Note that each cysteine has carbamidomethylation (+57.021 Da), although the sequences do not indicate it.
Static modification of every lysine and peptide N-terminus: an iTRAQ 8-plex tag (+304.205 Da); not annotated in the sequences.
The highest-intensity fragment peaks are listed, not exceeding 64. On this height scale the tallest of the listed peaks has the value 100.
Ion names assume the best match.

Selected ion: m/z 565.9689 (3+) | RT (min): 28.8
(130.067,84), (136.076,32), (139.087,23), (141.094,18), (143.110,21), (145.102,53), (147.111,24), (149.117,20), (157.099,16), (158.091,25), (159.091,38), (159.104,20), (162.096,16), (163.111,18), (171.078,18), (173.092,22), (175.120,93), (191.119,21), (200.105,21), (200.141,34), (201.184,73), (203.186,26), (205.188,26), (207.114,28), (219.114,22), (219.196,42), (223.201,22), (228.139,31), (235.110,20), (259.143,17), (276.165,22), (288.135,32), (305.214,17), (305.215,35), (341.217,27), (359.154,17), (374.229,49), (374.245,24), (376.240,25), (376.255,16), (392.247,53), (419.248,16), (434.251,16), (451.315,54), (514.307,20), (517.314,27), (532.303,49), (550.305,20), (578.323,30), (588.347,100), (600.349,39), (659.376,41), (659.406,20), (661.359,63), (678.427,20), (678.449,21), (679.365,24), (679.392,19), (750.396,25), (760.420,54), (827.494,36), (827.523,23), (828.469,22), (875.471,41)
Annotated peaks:
m/z 175.120: y1 +R
m/z 276.165: y2 +T
m/z 517.314: y4 +QI
m/z 588.347: y5 +A
m/z 659.376: y6 +A
m/z 760.420: y7 +T
m/z 875.471: y8 +D
m/z 392.247: b1 +S
m/z 578.323: b2 +W
m/z 679.365: b3 +T
m/z 750.396: b4 +A
m/z 158.091: y1-NH3
m/z 259.143: y2-NH3
m/z 661.359: b3-H2O
m/z 359.154: int TAAD
m/z 159.091: imm. W
m/z 305.214: intact tag
Possible peptides: {"SWTAADTAAQITR": "very strong, 99%"}
Modifications: only the fixed ones
Formula: C66[13C]7H118N21[15N]O24
Monoisotopic mass: 1694.8895 Da
Precursor error: -2.7 ppm
Matched intensity: 34%
Cleavages seen: 11 of 12
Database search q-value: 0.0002
Neutral mass: 1694.885 Da

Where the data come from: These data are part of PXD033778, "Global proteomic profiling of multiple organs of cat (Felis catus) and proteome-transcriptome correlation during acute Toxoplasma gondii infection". The sample was taken from Felis catus. Sample conditions: time: 7 days post-infection. Digestion protease: trypsin. Instrument of acquisition: TripleTOF 5600.